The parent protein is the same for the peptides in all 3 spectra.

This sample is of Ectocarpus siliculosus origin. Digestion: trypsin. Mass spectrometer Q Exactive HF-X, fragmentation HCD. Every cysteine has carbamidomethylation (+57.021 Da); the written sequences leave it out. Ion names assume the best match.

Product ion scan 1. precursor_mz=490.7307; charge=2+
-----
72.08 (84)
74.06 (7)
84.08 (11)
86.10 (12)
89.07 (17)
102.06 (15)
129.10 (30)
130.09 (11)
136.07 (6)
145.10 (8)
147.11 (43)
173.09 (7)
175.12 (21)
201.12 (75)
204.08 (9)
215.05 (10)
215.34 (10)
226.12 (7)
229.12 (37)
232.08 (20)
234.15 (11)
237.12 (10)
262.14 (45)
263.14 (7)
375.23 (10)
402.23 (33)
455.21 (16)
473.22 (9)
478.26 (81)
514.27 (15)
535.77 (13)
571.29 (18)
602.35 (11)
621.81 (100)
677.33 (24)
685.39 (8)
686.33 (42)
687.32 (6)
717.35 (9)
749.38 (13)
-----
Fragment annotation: {"y1+ +K": 147.11, "y2+ +S": 234.15, "y4+ +PA": 402.23, "y6+ +SL": 602.35, "y7+ +M[Oxidation]": 749.38, "y8++ +C": 455.21, "b2+ +AC": 232.08, "y1-H2O+": 129.10, "y1-NH3+": 130.09, "y7-CH4SO+": 685.39, "a2+": 204.08, "imm(K-NH3)": 84.08, "imm(L/I)": 86.10}
Proposed peptides:
1. ACM[Oxidation]SLPASK	confident, 99%

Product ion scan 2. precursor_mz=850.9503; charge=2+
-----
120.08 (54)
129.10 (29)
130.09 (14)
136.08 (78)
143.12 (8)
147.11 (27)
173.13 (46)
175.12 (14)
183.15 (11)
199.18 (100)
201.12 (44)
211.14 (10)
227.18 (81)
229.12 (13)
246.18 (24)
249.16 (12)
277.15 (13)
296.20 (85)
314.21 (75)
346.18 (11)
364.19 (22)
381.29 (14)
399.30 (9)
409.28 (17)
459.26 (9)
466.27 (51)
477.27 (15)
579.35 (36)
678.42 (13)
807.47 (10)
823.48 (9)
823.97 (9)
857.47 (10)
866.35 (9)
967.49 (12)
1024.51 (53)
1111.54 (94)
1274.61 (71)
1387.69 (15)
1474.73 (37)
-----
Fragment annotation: {"y1+ +K": 147.11, "y2+ +V": 246.18, "y4+ +GY": 466.27, "y5+ +L": 579.35, "y6+ +V": 678.42, "y7+ +E": 807.47, "y8+ +C": 967.49, "y9+ +G": 1024.51, "y10+ +S": 1111.54, "y11+ +Y": 1274.61, "y12+ +L": 1387.69, "y13+ +S": 1474.73, "b2+ +LL": 227.18, "b3+ +S": 314.21, "y1-H2O+": 129.10, "y1-NH3+": 130.09, "b3-H2O+": 296.20, "b4-H2O+": 409.28, "a2+": 199.18, "int. LS-CO": 173.13, "int. LS": 201.12, "int. EV": 229.12, "int. LY-CO": 249.16, "int. LY": 277.15, "int. SLY-H2O": 346.18, "int. SLY": 364.19, "int. LSLY": 477.27, "imm(Y)": 136.08}
Proposed peptides:
1. LLSLYSGCEVLGYVK	confident, 99%

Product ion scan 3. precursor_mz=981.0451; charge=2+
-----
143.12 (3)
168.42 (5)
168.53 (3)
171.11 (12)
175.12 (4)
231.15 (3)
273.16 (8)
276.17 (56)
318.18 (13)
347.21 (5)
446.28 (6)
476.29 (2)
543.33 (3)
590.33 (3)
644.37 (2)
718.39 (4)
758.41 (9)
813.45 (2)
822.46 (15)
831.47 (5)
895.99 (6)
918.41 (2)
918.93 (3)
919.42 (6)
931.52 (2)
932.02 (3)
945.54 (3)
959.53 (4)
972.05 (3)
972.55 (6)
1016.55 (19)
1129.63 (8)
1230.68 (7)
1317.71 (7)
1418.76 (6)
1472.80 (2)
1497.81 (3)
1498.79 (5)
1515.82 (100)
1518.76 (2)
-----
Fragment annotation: {"y1+ +R": 175.12, "y2+ +T": 276.17, "y4+ +TV": 476.29, "y5+ +N": 590.33, "y6+ +Q": 718.39, "y7+ +L": 831.47, "y8+ +Q": 959.53, "y9+ +G": 1016.55, "y10+ +I": 1129.63, "y11+ +T": 1230.68, "y12+ +S": 1317.71, "y13+ +T": 1418.76, "y14+ +P": 1515.82, "y14++": 758.41, "y15++ +K": 822.46, "y16++ +F": 895.99, "b2+ +VA": 171.11, "b3+ +F": 318.18, "b4+ +K": 446.28, "b5+ +P": 543.33, "b6+ +T": 644.37, "b9+ +STI": 945.54, "y7-H2O+": 813.45, "y14-H2O+": 1497.81, "y14-NH3+": 1498.79, "a2+": 143.12, "precursor-H2O++": 972.05, "int. AFK": 347.21, "precursor-H2O++ isotope": 972.55}
Proposed peptides:
1. VAFKPTSTIGQLQNTVTR	confident, 99%

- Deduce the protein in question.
  chorismate synthase (Esi_0031_0082, D8LKW5).

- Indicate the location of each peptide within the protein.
  LLSLYSGCEVLGYVK (187-201), ACMSLPASK (281-289), VAFKPTSTIGQLQNTVTR (343-360).

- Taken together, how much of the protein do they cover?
  10% coverage, from 42 of 437 residues.